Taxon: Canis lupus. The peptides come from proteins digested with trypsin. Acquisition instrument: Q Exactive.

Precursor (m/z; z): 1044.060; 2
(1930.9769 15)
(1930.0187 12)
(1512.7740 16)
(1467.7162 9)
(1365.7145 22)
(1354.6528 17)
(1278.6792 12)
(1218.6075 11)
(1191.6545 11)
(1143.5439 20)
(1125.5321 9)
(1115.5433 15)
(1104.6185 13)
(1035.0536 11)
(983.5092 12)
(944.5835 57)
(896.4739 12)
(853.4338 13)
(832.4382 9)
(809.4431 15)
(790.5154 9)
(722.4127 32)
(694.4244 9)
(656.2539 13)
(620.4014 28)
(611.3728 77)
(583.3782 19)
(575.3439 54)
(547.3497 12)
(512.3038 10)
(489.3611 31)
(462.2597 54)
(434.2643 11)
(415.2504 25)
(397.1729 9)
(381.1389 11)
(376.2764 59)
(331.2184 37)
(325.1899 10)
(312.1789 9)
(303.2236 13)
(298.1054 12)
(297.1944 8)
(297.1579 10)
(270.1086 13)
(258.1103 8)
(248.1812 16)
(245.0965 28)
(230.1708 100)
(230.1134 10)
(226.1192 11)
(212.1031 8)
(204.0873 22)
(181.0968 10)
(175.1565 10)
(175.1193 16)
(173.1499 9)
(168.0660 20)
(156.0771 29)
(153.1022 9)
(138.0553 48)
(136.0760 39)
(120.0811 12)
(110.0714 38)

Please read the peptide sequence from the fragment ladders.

With m/z 1044.060 and charge 2+, the precursor has a neutral mass of 2086.105 Da.

y ions read from the C-terminal end; the starting point is water plus a proton (19.018):
y1 376.2764: +357.2586 = K(+229.16)
y2 489.3611: +113.0847 = L/I
y3 620.4014: +131.0403 = M
y5 790.5154: +170.1140 = a gap that fits A + V, or G + L/I (order open)
y7 944.5835: +154.0681 = a gap that fits G + P (order open)
y8 1104.6185: +160.0350 = C(+57.02)
y9 1191.6545: +87.0360 = S
y10 1278.6792: +87.0247 = S
y11 1365.7145: +87.0353 = S
y12 1512.7740: +147.0595 = F
Mass difference, last y ion to MH+: 574.34 = an unread stretch

Beginning at a proton (1.007), read the b ions from the N-terminus:
b1 331.2184: +330.2111 = T with the terminal +229.16
b2 462.2597: +131.0413 = M
b3 575.3439: +113.0842 = L/I
b4 722.4127: +147.0688 = F
b5 809.4431: +87.0304 = S
b6 896.4739: +87.0308 = S
b7 983.5092: +87.0353 = S
b8 1143.5439: +160.0347 = C(+57.02)
b? 1467.7162: +324.1723 = an unread stretch
Final b -> MH+ less water: 601.39 = an unread stretch

Combined: [TMT6plex]-TMLFSSSC[Carbamidomethyl][gap 154.0681][gap 170.1140]MLK[TMT6plex]. These steps give only the mass of each gap. Any L could be I.

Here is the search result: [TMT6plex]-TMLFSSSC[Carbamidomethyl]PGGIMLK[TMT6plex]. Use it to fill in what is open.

PG weighs 154.074, for the gap of 154.0681.
GI weighs 170.106, for the gap of 170.1140.
The whole peptide comes to 2086.103 Da, against 2086.105 measured.

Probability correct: 0.99
Interpreted peaks: 376.2764 [y1 +K[TMT6plex]], 489.3611 [y2 +L], 620.4014 [y3 +M], 790.5154 [y5 +GI], 944.5835 [y7 +PG], 1104.6185 [y8 +C[Carbamidomethyl]], 1191.6545 [y9 +S], 1278.6792 [y10 +S], 1365.7145 [y11 +S], 1512.7740 [y12 +F], 331.2184 [b1 +[TMT6plex]-T], 462.2597 [b2 +M], 575.3439 [b3 +L], 722.4127 [b4 +F], 809.4431 [b5 +S], 896.4739 [b6 +S], 983.5092 [b7 +S], 1143.5439 [b8 +C[Carbamidomethyl]], 1467.7162 [b12], 1125.5321 [b8-H2O], 303.2236 [a1], 434.2643 [a2], 547.3497 [a3], 1115.5433 [a8], 1035.0536 [precursor-H2O^2], 212.1031 [int. PGG], 325.1899 [int. PGGI], 120.0811 [immonium F], 230.1708 [cleaved tag]